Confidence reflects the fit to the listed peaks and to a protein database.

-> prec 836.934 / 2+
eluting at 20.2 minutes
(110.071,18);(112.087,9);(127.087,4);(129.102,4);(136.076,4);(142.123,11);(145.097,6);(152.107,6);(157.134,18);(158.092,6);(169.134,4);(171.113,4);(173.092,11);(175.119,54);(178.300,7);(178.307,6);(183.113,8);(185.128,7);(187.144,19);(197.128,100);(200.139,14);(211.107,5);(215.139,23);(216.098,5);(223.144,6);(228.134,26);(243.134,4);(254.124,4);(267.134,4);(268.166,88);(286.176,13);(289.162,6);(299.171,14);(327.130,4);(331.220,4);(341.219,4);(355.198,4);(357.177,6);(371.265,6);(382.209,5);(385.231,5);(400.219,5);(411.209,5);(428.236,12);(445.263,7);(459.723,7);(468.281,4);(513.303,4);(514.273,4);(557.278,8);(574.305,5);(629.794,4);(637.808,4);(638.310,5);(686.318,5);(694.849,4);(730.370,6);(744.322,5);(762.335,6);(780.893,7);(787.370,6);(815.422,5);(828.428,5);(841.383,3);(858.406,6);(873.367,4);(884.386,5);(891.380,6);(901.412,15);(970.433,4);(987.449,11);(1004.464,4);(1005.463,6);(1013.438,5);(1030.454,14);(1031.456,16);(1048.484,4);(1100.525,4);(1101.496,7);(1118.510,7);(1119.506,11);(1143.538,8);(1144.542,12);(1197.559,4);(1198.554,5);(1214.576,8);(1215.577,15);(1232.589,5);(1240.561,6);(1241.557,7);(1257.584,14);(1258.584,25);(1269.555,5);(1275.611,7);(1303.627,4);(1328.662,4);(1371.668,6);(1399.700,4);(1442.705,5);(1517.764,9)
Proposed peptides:
  LTAINLENTEENRR [0.99]
Mods: none
Molecular formula: C68H117N23O26
Cleavages seen: 9 of 13
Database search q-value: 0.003
Taxon: Scylla paramamosain
Order taken from the database: L1-T2, L6-E7, N8-E10
Annotation: 175.119 = y1; 331.220 = y2; 445.263 = y3; 574.305 = y4; 459.723 = y7 2+; 637.808 = y10 2+; 215.139 = b2; 286.176 = b3; 513.303 = b5; 158.092 = y1-NH3; 428.236 = y3-NH3; 557.278 = y4-NH3; 686.318 = y5-NH3; 787.370 = y6-NH3; 901.412 = y7-NH3; 1030.454 = y8-NH3; 1143.538 = y9-NH3; 1257.584 = y10-NH3; 197.128 = b2-H2O; 268.166 = b3-H2O; 187.144 = a2; 828.428 = precursor-NH3 2+; 145.097 = internal-TA-CO; 157.134 = internal-AI-CO; 173.092 = internal-TA; 185.128 = internal-AI; 200.139 = internal-IN-CO; 216.098 = internal-NT; 228.134 = internal-IN; 243.134 = internal-LE; 299.171 = internal-AIN; 341.219 = internal-INL; 357.177 = internal-NLE; 400.219 = internal-TAIN; 112.087 = Imm-R-NH3; 638.310 = y10 2+ 13C; 1031.456 = y8-NH3 13C

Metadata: The sample is from Scylla paramamosain. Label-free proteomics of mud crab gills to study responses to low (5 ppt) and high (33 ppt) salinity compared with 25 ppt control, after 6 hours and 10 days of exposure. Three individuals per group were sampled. Protease used: trypsin. The instrument was Orbitrap Fusion Lumos, and the fragmentation method was HCD.